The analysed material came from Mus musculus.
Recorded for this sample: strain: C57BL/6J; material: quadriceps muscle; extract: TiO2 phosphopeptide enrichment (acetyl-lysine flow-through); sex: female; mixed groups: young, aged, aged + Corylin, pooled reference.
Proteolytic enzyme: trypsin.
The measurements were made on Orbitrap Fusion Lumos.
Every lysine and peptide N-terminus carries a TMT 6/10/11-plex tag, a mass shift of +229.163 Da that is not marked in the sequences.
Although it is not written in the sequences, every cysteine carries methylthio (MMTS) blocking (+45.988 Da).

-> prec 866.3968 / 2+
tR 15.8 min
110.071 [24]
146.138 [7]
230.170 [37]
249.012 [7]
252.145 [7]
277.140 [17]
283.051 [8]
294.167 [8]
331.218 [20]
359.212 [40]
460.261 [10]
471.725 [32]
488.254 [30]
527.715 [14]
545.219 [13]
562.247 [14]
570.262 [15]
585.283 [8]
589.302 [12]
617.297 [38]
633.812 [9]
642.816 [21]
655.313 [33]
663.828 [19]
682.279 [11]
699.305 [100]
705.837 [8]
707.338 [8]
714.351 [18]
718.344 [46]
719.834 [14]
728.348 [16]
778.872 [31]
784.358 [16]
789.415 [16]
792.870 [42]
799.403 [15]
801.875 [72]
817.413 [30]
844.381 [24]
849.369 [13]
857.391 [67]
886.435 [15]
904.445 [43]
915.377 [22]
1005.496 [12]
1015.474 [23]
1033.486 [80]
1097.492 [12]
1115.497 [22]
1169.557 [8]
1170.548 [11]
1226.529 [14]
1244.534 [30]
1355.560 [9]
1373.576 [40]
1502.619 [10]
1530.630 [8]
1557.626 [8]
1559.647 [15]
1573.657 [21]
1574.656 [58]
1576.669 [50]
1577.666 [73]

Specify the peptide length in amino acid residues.
12 amino acid residues.

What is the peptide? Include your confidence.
{"EEETVSEHREEE": 0.99}

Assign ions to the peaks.
562.247 y4+ | 699.305 y5+ | 915.377 y7+ | 1115.497 y9+ | 1244.534 y10+ | 1373.576 y11+ | 359.212 b1+ | 488.254 b2+ | 617.297 b3+ | 718.344 b4+ | 817.413 b5+ | 904.445 b6+ | 1033.486 b7+ | 1170.548 b8+ | 663.828 b9++ | 728.348 b10++ | 792.870 b11++ | 545.219 y4-NH3+ | 682.279 y5-NH3+ | 1097.492 y9-H2O+ | 1226.529 y10-H2O+ | 1355.560 y11-H2O+ | 799.403 b5-H2O+ | 886.435 b6-H2O+ | 1015.474 b7-H2O+ | 655.313 b9-NH3++ | 719.834 b10-NH3++ | 784.358 b11-NH3++ | 331.218 a1+ | 460.261 a2+ | 589.302 a3+ | 789.415 a5+ | 1005.496 a7+ | 857.391 precursor-H2O++ | 294.167 internal HR | 110.071 immonium H | 230.170 cleaved tag

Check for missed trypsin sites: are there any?
The chain stayed uncut after R9, which makes 1.